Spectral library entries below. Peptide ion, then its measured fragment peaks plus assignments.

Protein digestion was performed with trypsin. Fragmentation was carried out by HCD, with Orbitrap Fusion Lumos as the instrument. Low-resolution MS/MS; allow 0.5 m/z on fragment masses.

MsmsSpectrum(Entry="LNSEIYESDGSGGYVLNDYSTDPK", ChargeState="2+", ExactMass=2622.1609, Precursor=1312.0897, ms2={228.19: (23, "b2"), 244.20: (100, "y2"), 315.21: (33, "b3"), 330.21: 27, 331.17: 25, 398.16: 24, 426.18: (46, "b4-18"), 427.19: 39, 444.22: (81, "b4"), 445.08: 36, 460.19: (26, "y4"), 519.44: 20, 529.34: (32, "a5 or y5-18"), 539.26: (37, "b5-18"), 547.29: (21, "y5"), 557.33: (29, "b5"), 561.98: 20, 590.25: 29, 657.36: 21, 702.43: (20, "b6-18"), 710.32: (74, "y6"), 711.25: (29, "y6 13C"), 723.29: 19, 735.21: 20, 809.39: 44, 818.47: 21, 825.46: (32, "y7"), 852.41: 19, 879.58: 29, 908.63: (22, "a8"), 939.41: (56, "y8"), 940.51: (29, "y8 13C"), 1008.53: 46, 1026.48: 45, 1051.56: (30, "b9"), 1052.61: (76, "y9"), 1053.42: (33, "y9 13C"), 1151.57: (21, "y10"), 1152.61: 28, 1185.46: 25, 1227.71: 20, 1232.65: 30, 1295.49: 27, 1315.62: 37, 1329.59: 21, 1330.59: 24, 1371.62: (25, "y12"), 1428.79: (54, "y13"), 1429.80: (50, "y13 13C"), 1430.79: 28, 1515.68: (20, "y14"), 1531.69: 27, 1533.94: 18, 1572.90: (61, "y15"), 1573.73: (45, "y15 13C"), 1660.70: 30, 1661.70: 21, 1687.80: (23, "y16"), 1774.84: (74, "y17"), 1775.81: (25, "y17 13C"), 1776.72: 23, 1823.90: 39, 1903.97: (48, "y18"), 1904.77: 21})
Certainty: very strong

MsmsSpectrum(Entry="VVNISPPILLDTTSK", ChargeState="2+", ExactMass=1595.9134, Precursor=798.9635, ms2={171.10: (14, "a2"), 199.17: (25, "b2"), 200.17: 15, 201.15: 4, 214.10: 6, 227.13: 4, 228.13: 11, 297.16: 6, 308.21: 5, 313.23: (48, "b3"), 314.24: 6, 315.22: 8, 327.21: 4, 342.23: 5, 355.23: 5, 382.20: 5, 396.27: 7, 397.23: 4, 398.24: (10, "a4"), 399.20: 4, 400.23: 5, 414.25: 5, 421.32: 5, 425.32: 6, 426.31: (12, "b4"), 436.29: (6, "y4"), 468.27: 4, 494.34: (5, "y9^2"), 496.29: (6, "b5-17"), 513.33: (8, "b5"), 534.30: (6, "y5-17"), 539.28: 6, 543.00: (29, "y10^2"), 551.28: (6, "y5"), 552.33: 5, 649.43: 10, 650.36: 5, 664.37: (9, "y6"), 715.43: 6, 729.42: 12, 777.48: (11, "y7"), 781.48: 6, 876.51: 8, 906.65: 13, 938.55: 5, 956.53: 5, 961.94: 5, 987.58: (19, "y9"), 988.64: (8, "y9 13C"), 989.61: 6, 1060.56: 4, 1066.64: (8, "y10-18"), 1084.68: (100, "y10"), 1085.68: (62, "y10 13C"), 1120.59: 5, 1153.73: (4, "y11-18"), 1171.72: (58, "y11"), 1172.74: (33, "y11 13C"), 1257.66: 5, 1284.76: (8, "y12"), 1285.78: (6, "y12 13C"), 1320.62: 5, 1398.79: (8, "y13"), 1399.83: (6, "y13 13C")})
Certainty: very strong

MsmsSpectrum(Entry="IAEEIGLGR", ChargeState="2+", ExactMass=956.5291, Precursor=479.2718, ms2={157.11: (29, "a2 or y1-18"), 158.13: 3, 171.19: 1, 173.15: 4, 175.16: (3, "y1"), 185.15: (31, "b2"), 186.18: 3, 201.09: 6, 215.21: (2, "y2-17"), 231.21: 2, 232.20: (8, "y2"), 241.15: 3, 243.16: 1, 258.29: (2, "y5^2"), 259.12: 6, 279.18: 16, 286.19: 1, 314.26: (7, "b3"), 315.18: 1, 326.30: 1, 330.17: 8, 345.26: (5, "y3"), 354.22: 2, 367.24: 1, 372.26: 2, 385.23: 2, 402.31: (50, "y4"), 403.31: (10, "y4 13C"), 411.24: 3, 415.27: (3, "a4"), 425.29: 1, 443.25: (10, "b4"), 444.21: (2, "b4 13C"), 498.38: 1, 511.28: 1, 515.42: (37, "y5"), 516.37: (11, "y5 13C"), 528.36: 1, 567.35: 2, 626.42: (5, "y6-18"), 627.47: 2, 644.44: (41, "y6"), 645.41: (14, "y6 13C"), 755.47: (10, "y7-18 or a8"), 756.51: 5, 758.44: 1, 773.47: (100, "y7"), 774.42: (47, "y7 13C"), 775.53: 1, 808.50: 1, 809.46: 1, 826.47: (3, "y8-18"), 827.44: 2, 844.54: (84, "y8"), 845.49: (43, "y8 13C"), 846.58: 2, 854.50: 1})
Certainty: very strong

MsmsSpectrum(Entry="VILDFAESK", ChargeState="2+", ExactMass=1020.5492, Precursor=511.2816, ms2={172.15: 1, 182.11: 1, 185.17: (59, "a2"), 186.18: 5, 199.25: 3, 201.17: 2, 212.47: 1, 213.19: (22, "b2"), 214.19: 2, 216.18: 1, 219.12: 1, 227.21: 2, 229.20: 2, 234.18: (9, "y2"), 235.19: 1, 263.15: 1, 326.27: 2, 334.23: 2, 342.31: 1, 345.22: (4, "y3-18"), 348.18: 2, 357.20: 1, 363.19: (5, "y3"), 376.21: 4, 377.14: 1, 405.50: 1, 419.27: 1, 429.25: 1, 434.29: (6, "y4"), 435.22: 3, 447.24: 4, 448.26: 1, 461.59: 1, 463.21: 3, 484.39: 9, 493.35: 1, 503.01: 1, 532.24: 1, 548.32: 2, 576.29: 4, 577.31: 2, 581.35: (20, "y5"), 582.32: (6, "y5 13C"), 583.36: 2, 645.38: 1, 663.35: 2, 678.35: 2, 679.33: 1, 696.39: (27, "y6"), 697.37: (10, "y6 13C"), 791.47: (3, "y7-18"), 792.46: 2, 809.50: (100, "y7"), 810.43: (48, "y7 13C"), 811.48: 2, 818.46: 1, 922.49: (11, "y8"), 923.48: (6, "y8 13C")})
Certainty: very strong

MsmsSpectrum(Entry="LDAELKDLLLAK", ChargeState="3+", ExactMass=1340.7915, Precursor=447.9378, ms2={159.04: 11, 173.06: 6, 183.09: 15, 187.08: 18, 191.10: 5, 200.16: (6, "y2-18"), 201.09: (32, "a2"), 202.04: 5, 218.17: (36, "y2"), 219.04: 7, 229.12: (21, "b2"), 242.20: 6, 300.12: (6, "b3"), 316.18: 25, 331.27: (17, "y3"), 332.21: 5, 341.18: 6, 342.16: 14, 343.10: 14, 344.02: 6, 357.23: 6, 359.07: 6, 360.08: 7, 360.99: 22, 362.02: 10, 392.28: 7, 401.01: (13, "y7^2"), 429.23: (13, "b4"), 430.25: 10, 431.13: 6, 444.34: (6, "y4"), 455.34: 5, 457.45: (25, "y8^2"), 470.24: 9, 513.06: (21, "y9-18^2"), 521.76: 8, 522.47: 7, 539.47: (7, "y5-18"), 557.50: (76, "y5 or y10^2"), 558.39: 11, 573.37: 5, 583.42: 15, 606.11: (13, "y11-18^2"), 607.03: 5, 615.07: (100, "y11^2"), 615.96: 18, 654.38: 8, 670.41: (6, "b6"), 672.44: (43, "y6"), 673.46: (17, "y6 13C"), 765.44: 5, 767.47: (7, "b7-18"), 783.50: (10, "y7-17"), 784.51: (5, "y7-17 13C"), 785.48: (18, "b7"), 786.52: (5, "b7 13C"), 800.57: (32, "y7"), 801.55: (19, "y7 13C"), 898.53: (19, "b8"), 899.51: (9, "b8 13C"), 913.62: (21, "y8"), 914.62: (10, "y8 13C"), 1011.58: (9, "b9"), 1042.78: (7, "y9")})
Certainty: very strong

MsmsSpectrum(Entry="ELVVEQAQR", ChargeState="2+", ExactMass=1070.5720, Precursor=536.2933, ms2={171.10: 8, 175.18: (6, "y1"), 185.17: 2, 197.19: 7, 199.13: 7, 201.13: 3, 215.20: (40, "a2"), 216.12: 4, 218.12: 3, 225.14: (8, "b2-18"), 229.11: 5, 242.27: 5, 243.14: (39, "b2"), 244.16: 5, 249.16: 8, 260.27: 23, 276.46: 2, 277.18: 18, 286.13: 3, 292.22: 2, 296.21: 7, 303.26: (5, "y2"), 324.23: (15, "b3-18"), 325.25: 3, 342.27: (12, "b3"), 343.25: 2, 357.21: 5, 358.14: 3, 365.80: (5, "y6^2"), 374.29: (12, "y3"), 390.30: 4, 395.34: 4, 415.27: (3, "y7^2"), 423.34: (14, "b4-18"), 454.95: 6, 484.43: 2, 485.27: (3, "y4-17"), 502.33: (32, "y4"), 503.27: (10, "y4 13C"), 521.50: 2, 527.08: 2, 552.34: (2, "b5-18"), 613.36: (7, "y5-18"), 614.32: (8, "y5-17"), 618.32: 2, 631.36: (91, "y5"), 632.33: (32, "y5 13C"), 633.30: 2, 651.43: 4, 713.44: (6, "y6-17"), 730.49: (100, "y6"), 731.42: (41, "y6 13C"), 732.34: 4, 762.45: 2, 780.43: 14, 781.45: 6, 812.44: (4, "y7-17"), 829.54: (60, "y7"), 830.49: (29, "y7 13C"), 831.42: 2, 844.44: 3, 853.45: 2, 908.58: 2, 942.54: 2})
Certainty: very strong